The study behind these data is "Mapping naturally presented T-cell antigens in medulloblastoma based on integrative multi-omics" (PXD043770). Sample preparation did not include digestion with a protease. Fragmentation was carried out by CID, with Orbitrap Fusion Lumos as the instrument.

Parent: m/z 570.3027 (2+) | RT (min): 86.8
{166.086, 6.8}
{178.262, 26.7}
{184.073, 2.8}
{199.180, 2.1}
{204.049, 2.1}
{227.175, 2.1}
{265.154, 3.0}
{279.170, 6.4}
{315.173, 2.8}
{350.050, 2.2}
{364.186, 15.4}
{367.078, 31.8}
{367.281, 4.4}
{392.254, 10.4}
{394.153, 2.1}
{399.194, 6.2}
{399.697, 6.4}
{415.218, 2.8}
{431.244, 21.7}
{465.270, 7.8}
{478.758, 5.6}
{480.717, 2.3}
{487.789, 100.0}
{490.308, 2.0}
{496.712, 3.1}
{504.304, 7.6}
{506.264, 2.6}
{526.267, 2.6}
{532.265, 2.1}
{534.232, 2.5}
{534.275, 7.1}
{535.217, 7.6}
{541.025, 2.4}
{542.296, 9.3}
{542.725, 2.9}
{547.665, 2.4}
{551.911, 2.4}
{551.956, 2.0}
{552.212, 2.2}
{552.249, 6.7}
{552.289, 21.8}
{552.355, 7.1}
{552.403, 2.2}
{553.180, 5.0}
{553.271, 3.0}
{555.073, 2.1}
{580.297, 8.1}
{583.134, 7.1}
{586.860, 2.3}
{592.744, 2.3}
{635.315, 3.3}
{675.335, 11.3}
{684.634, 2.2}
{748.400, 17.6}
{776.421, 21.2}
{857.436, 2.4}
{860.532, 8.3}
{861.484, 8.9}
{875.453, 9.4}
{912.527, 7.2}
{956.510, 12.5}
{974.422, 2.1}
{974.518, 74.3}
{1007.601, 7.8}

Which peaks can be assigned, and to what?
166.086: y1 +F, 265.154: y2 +V, 465.270: y4 +SL, 580.297: y5 +D, 776.421: y7 +PV, 364.186: b3 +VYT, 675.335: b6 +PVD, 875.453: b8 +SL, 974.518: b9 +V, 542.296: b5-18, 857.436: b8-18, 956.510: b9-18, 415.218: int VDSL

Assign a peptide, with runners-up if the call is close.
VYTPVDSLVF [almost certain, 99%]

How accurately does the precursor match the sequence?
The expected m/z is 570.3028, making the error -0.2 ppm.

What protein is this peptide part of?
Lysine-specific demethylase 2B (KDM2B, Q8NHM5), residues 316 to 325.